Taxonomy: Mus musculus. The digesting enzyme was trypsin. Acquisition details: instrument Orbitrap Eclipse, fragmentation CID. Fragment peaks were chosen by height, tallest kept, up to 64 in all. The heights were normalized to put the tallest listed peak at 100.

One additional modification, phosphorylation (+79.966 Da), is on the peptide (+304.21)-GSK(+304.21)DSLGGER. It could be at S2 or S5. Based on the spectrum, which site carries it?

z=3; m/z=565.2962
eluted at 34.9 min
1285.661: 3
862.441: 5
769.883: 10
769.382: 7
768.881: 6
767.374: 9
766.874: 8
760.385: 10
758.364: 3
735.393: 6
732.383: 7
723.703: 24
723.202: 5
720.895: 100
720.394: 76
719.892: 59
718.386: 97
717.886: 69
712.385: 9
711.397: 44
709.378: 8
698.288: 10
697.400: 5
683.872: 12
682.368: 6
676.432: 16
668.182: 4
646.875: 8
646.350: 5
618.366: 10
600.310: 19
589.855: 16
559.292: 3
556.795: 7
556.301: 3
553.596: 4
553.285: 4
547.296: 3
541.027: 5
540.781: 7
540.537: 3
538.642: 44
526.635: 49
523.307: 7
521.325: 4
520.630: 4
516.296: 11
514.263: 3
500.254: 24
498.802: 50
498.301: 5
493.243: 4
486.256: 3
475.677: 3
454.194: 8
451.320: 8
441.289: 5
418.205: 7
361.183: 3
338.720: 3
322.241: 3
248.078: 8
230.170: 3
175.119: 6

With the modification at S5, the peptide reads (+304.21)-GSK(+304.21)DS(+79.97)LGGER. The fragment evidence, b3++ at 441.289, b4++ at 498.802 and y6 at 698.288, agrees with S5 but not with S2.

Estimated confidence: 0.99
Fragment ions: b4++ at 498.802 | b9-H3PO4++ at 711.397 | y6-H3PO4 at 600.310 | b6-H3PO4++ at 589.855 | b9++ at 760.385 | y6 at 698.288 | b7-H3PO4++ at 618.366 | b8-H3PO4++ at 646.875 | y4 at 418.205 | y1 at 175.119 | b3++ at 441.289 | y5-NH3 at 514.263 | precursor-H2O+++ at 559.292 | y3 at 361.183